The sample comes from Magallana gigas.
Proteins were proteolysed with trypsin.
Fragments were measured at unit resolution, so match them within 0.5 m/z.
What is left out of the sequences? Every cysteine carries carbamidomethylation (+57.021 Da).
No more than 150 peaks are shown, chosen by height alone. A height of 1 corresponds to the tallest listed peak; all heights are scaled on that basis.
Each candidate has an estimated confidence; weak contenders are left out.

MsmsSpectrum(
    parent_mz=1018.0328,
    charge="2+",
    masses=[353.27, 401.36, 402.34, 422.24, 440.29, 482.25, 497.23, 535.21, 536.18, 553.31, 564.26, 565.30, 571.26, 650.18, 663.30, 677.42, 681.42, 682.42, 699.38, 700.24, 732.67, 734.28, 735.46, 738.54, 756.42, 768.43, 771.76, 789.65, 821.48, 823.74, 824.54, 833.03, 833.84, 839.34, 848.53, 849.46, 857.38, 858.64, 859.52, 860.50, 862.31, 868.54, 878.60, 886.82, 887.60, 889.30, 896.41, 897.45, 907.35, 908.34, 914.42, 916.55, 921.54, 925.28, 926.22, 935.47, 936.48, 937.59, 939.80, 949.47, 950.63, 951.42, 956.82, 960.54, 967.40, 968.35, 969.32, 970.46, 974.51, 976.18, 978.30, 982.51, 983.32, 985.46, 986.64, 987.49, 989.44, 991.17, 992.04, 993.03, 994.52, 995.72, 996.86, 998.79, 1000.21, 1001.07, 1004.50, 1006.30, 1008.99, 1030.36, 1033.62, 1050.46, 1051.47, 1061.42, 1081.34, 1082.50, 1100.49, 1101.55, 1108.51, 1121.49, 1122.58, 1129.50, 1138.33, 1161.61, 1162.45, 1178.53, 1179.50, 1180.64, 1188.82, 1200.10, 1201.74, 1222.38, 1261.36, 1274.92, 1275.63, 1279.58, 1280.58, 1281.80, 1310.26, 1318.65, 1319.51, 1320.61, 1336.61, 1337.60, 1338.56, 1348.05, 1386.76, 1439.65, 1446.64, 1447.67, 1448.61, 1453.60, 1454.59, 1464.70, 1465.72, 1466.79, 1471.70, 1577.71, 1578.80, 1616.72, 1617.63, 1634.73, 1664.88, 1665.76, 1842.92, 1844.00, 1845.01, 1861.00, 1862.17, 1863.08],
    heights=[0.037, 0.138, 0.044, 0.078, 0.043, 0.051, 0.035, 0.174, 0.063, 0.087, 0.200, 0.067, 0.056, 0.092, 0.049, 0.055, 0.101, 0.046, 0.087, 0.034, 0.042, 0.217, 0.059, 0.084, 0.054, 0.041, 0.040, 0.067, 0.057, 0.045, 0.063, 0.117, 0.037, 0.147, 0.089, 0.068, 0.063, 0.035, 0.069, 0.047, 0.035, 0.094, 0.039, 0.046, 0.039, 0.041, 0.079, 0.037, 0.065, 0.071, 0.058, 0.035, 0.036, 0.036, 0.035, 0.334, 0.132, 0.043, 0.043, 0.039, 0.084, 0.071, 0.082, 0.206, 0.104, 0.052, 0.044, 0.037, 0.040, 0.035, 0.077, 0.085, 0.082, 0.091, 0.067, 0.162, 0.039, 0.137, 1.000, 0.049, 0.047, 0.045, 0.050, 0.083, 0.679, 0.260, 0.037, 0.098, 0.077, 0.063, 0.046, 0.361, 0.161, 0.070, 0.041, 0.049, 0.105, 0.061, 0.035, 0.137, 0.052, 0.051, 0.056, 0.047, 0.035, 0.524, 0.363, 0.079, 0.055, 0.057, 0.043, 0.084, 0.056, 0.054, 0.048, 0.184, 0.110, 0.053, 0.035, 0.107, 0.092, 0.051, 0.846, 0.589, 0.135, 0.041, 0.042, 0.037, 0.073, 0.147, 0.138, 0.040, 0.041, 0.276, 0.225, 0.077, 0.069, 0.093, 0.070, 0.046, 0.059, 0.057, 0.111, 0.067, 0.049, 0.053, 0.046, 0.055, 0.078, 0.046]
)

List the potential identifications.
1) EGLASLQGTGADSNGLYLIR, probability 0.90

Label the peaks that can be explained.
401.36 → y_3
402.34 → y_3 13C
553.31 → b_6-H2O
564.26 → y_4
565.30 → y_4 13C
571.26 → b_6
677.42 → y_5
681.42 → b_7-H2O
682.42 → b_7-H2O 13C
699.38 → b_7
700.24 → b_7 13C
734.28 → y_6
735.46 → y_6 13C
756.42 → b_8
833.03 → y_16++
839.34 → b_9-H2O
848.53 → y_7
857.38 → b_9
868.54 → y_17++
896.41 → b_10-H2O
914.42 → b_10
935.47 → y_8
936.48 → y_8 13C
967.40 → b_11-H2O
985.46 → b_11
986.64 → b_11 13C
1050.46 → y_9
1051.47 → y_9 13C
1082.50 → b_12-H2O
1100.49 → b_12
1101.55 → b_12 13C
1121.49 → y_10
1122.58 → y_10 13C
1161.61 → y_11-NH3
1162.45 → y_11-NH3 13C
1178.53 → y_11
1179.50 → y_11 13C
1279.58 → y_12
1280.58 → y_12 13C
1318.65 → y_13-H2O
1319.51 → y_13-H2O 13C
1336.61 → y_13
1337.60 → y_13 13C
1446.64 → y_14-H2O
1447.67 → y_14-NH3
1448.61 → y_14-NH3 13C
1453.60 → b_16-H2O
1454.59 → b_16-NH3
1464.70 → y_14
1465.72 → y_14 13C
1471.70 → b_16
1577.71 → y_15
1578.80 → y_15 13C
1616.72 → b_17-H2O
1617.63 → b_17-NH3
1634.73 → b_17
1664.88 → y_16
1665.76 → y_16 13C
1842.92 → b_19-H2O
1844.00 → b_19-H2O 13C
1861.00 → b_19
1862.17 → b_19 13C

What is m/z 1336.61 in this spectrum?
The annotation at m/z 1336.61 is y_13, which stands for the last 13 residues (GTGADSNGLYLIR), charge 1+.

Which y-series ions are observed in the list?
y3, y4, y5, y6, y7, y8, y9, y10, y11, y12, y13, y14, y15, y16 and y17.